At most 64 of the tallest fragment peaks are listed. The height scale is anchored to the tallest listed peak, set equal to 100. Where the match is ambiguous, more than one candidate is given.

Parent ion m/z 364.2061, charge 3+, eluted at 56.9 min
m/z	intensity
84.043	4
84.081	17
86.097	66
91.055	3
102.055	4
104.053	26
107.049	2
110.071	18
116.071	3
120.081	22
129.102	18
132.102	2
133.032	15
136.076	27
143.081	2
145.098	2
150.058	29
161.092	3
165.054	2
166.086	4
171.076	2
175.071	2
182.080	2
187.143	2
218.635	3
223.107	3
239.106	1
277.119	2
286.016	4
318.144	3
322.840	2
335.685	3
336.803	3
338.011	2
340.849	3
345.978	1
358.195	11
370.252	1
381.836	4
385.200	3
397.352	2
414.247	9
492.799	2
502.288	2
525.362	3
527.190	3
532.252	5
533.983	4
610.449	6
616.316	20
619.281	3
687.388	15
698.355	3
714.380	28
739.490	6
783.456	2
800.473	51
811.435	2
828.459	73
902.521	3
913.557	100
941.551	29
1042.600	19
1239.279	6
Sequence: STDRRVLLM, probability 99%
Molecular formula: C45H83N15O14S
Mass error: +0.0 ppm
Protein match: Sperm acrosome-associated protein 9 (SPACA9, Q96E40)
Precursor neutral mass: 1089.596 Da
Labelled peaks: 86.097: Imm-L/I; 104.053: Imm-M; 150.058: y1+; 161.092: a2+; 171.076: b2-H2O+; 358.195: b6++; 502.288: y8++; 525.362: internal-RRVL; 616.316: b5+; 698.355: b6-NH3+; 800.473: a7+; 811.435: b7-NH3+; 828.459: b7+; 902.521: y7+; 913.557: a8+; 941.551: b8+

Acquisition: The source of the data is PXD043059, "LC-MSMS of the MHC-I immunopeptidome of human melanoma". The analysed material came from Homo sapiens. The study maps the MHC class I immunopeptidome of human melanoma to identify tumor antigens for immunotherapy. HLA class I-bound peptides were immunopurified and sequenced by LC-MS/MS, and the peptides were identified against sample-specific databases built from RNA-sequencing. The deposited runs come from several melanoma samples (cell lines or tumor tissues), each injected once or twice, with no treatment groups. Sample conditions: extract: MHC class I immunoprecipitated peptides. Protease digestion: not performed. Instrument of acquisition: orbitrap.